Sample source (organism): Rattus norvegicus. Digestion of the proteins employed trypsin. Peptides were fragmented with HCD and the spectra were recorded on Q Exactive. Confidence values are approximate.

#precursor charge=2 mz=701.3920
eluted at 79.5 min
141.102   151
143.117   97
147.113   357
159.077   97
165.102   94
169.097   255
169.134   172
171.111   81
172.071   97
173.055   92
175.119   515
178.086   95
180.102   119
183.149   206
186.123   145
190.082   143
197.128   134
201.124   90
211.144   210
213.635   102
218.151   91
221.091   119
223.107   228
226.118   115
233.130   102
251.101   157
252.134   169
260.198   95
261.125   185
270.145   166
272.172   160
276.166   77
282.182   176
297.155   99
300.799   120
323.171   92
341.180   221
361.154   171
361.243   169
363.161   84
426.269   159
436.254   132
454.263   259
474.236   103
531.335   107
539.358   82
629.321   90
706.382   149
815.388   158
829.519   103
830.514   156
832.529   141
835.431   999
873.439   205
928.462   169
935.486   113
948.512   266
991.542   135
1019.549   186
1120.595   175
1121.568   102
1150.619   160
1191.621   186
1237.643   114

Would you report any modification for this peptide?
No, there is none to report.

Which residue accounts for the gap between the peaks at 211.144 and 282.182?
The distance between the peaks is 71.038, which fits the residue mass of alanine (A), 71.037.

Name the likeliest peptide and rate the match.
LPATALPTQQYAK
Chance of being right: 99%

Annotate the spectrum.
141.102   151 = ?
143.117   97 = ?
147.113   357 = y1
159.077   97 = ?
165.102   94 = ?
169.097   255 = ?
169.134   172 = ?
171.111   81 = ?
172.071   97 = ?
173.055   92 = ?
175.119   515 = ?
178.086   95 = ?
180.102   119 = ?
183.149   206 = a2
186.123   145 = ?
190.082   143 = ?
197.128   134 = ?
201.124   90 = y2-NH3
211.144   210 = b2
213.635   102 = ?
218.151   91 = y2
221.091   119 = ?
223.107   228 = ?
226.118   115 = ?
233.130   102 = ?
251.101   157 = ?
252.134   169 = int PAT-H2O
260.198   95 = ?
261.125   185 = ?
270.145   166 = int PAT
272.172   160 = ?
276.166   77 = ?
282.182   176 = b3
297.155   99 = ?
300.799   120 = ?
323.171   92 = ?
341.180   221 = int PATA
361.154   171 = ?
361.243   169 = ?
363.161   84 = ?
426.269   159 = a5
436.254   132 = b5-H2O
454.263   259 = b5
474.236   103 = ?
531.335   107 = ?
539.358   82 = ?
629.321   90 = ?
706.382   149 = ?
815.388   158 = ?
829.519   103 = ?
830.514   156 = ?
832.529   141 = ?
835.431   999 = y7
873.439   205 = ?
928.462   169 = ?
935.486   113 = ?
948.512   266 = y8
991.542   135 = ?
1019.549   186 = y9
1120.595   175 = y10
1121.568   102 = ?
1150.619   160 = ?
1191.621   186 = y11
1237.643   114 = b12-H2O